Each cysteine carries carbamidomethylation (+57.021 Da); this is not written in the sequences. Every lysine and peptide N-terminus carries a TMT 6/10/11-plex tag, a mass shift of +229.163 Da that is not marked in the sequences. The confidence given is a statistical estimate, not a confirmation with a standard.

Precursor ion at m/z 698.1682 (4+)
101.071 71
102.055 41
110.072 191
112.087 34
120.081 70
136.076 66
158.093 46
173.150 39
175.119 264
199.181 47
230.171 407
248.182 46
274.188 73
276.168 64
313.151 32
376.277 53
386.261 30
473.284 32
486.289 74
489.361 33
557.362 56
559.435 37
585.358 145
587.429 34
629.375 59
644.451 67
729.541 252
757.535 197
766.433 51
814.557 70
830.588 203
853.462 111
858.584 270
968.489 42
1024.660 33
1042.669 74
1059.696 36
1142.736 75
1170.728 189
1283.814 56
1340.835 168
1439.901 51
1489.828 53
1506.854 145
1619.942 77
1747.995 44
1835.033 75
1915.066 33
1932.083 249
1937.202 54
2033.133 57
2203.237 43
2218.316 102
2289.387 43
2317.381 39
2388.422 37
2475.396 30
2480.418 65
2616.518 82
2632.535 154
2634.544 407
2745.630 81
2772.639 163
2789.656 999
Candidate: KGLTPSQIGVILRDSHGVAQVR [99%]
PTMs: only the fixed ones
Calculated mass: 2788.6441 Da
Precursor error: -0.2 ppm
Backbone bonds with an ion: 19 of 21
Source protein: Small ribosomal subunit protein uS15 (RPS13, P62277)
Position in protein: 43-64
Precursor neutral mass: 2788.644 Da
Fragment matches: 101.071 = Imm-Q, 110.072 = Imm-H, 112.087 = Imm-R-NH3, 158.093 = y1-NH3, 175.119 = y1, 230.171 = intact tag, 274.188 = y2, 313.151 = int. PSQ, 473.284 = y4, 559.435 = a1, 587.429 = b1, 629.375 = y6, 644.451 = b2, 729.541 = a3, 757.535 = b3, 766.433 = y7, 830.588 = a4, 853.462 = y8, 858.584 = b4, 968.489 = y9, 1024.660 = b6-H2O, 1042.669 = b6, 1142.736 = a7, 1170.728 = b7, 1283.814 = b8, 1340.835 = b9, 1439.901 = b10, 1489.828 = y14-NH3, 1506.854 = y14, 1619.942 = y15, 1747.995 = y16, 1835.033 = y17, 1915.066 = y18-NH3, 1932.083 = y18, 1937.202 = b14, 2033.133 = y19, 2203.237 = y21, 2218.316 = b17, 2289.387 = a18, 2317.381 = b18, 2388.422 = b19, 2789.656 = parent

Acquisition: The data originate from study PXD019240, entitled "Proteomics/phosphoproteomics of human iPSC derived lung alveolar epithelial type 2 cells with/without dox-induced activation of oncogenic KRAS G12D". Species: Homo sapiens. Sample details: strain: iPSC line with NKX2-1 GFP and SFTPC tdTomato reporters; material: iPSC-derived alveolar epithelial type 2 cells; genotype: doxycycline-inducible KRAS G12D in AAVS1; extract: whole proteome; tmt mix: doxycycline vs vehicle. Digestion of the proteins employed trypsin. Recorded on Q Exactive HF-X. The peak lists were processed by MaxQuant, which moves fragments of known charge to their 1+ m/z.